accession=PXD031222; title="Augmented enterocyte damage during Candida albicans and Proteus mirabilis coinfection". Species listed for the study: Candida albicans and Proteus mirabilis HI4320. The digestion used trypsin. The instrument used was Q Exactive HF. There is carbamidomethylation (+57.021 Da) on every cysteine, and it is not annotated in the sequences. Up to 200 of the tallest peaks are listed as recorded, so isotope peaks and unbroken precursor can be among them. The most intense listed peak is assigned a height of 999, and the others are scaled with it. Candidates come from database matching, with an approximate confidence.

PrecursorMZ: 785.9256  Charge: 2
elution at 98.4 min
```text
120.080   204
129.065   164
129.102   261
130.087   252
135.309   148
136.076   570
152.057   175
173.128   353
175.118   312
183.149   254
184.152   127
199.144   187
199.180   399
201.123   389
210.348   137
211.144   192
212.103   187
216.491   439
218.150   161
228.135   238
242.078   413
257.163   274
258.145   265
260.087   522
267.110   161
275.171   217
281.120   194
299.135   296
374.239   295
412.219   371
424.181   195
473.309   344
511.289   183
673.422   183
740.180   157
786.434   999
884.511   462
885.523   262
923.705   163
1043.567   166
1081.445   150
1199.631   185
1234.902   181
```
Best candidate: DGSISLNPNSIVVQK
Estimated confidence: 0.90
Intensity explained: 34%
Cleavages seen: 6 of 14
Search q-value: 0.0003
Order taken from the database: D1-S3, I4-N7, P8-N9, S10-I11, Q14-K15
Explained peaks:
mz,ion
275.171,y2
374.239,y3
473.309,y4
673.422,y6
884.511,y8
260.087,b3
129.102,y1-H2O
130.087,y1-NH3
258.145,y2-NH3
242.078,b3-H2O
299.135,internal PNS
412.219,internal SLNP
511.289,internal PNSIV